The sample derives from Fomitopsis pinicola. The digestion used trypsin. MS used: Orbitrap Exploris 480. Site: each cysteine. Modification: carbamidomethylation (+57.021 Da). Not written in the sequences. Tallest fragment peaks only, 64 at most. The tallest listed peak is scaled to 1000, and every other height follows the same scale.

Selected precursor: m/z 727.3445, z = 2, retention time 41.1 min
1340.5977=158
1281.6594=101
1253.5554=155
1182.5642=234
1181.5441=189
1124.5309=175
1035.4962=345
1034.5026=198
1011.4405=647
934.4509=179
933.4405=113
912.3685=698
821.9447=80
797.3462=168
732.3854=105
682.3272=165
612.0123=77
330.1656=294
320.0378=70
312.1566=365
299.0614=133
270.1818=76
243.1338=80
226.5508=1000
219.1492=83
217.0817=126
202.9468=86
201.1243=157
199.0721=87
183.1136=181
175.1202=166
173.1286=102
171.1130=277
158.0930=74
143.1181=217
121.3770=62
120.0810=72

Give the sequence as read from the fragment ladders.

For the precursor at m/z 727.3445 in charge state 2+, the neutral mass is 1452.674 Da.

y ions read from the C-terminal end; the starting point is water plus a proton (19.018):
y1 175.1202: +156.1024 = R
y? 682.3272: +507.2070 = a gap of unknown composition
y? 797.3462: +115.0190 = D
y? 912.3685: +115.0223 = D
y? 1011.4405: +99.0720 = V
y? 1124.5309: +113.0904 = L/I
y? 1253.5554: +129.0245 = E
y? 1340.5977: +87.0423 = S
Whole peptide (MH+) minus the last y ion: 113.08 = L/I

b ions, from the N-terminus, starting at a proton (1.007):
b2 201.1243: +200.1170 = possibly L/I + S, or T + V
b3 330.1656: +129.0413 = E

These singly charged ions give only part of the sequence: LSELVDD[507.2070 Da]R. Read L as L or I.

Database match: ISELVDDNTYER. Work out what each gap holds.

507.2070: NTYE, 507.197 by calculation
The peptide's calculated mass is 1452.673 Da.

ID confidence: 0.99
Labelled peaks: 912.3685 = y(7); 1011.4405 = y(8); 312.1566 = b(3)-H2O; 330.1656 = b(3); 183.1136 = b(2)-H2O; 1124.5309 = y(9); 797.3462 = y(6); 175.1202 = y(1); 682.3272 = y(5); 1340.5977 = y(11); 201.1243 = b(2); 1253.5554 = y(10); 217.0817 = internal-SE; 173.1286 = a(2); 199.0721 = internal-SE-H2O; 243.1338 = internal-EL; 158.0930 = y(1)-NH3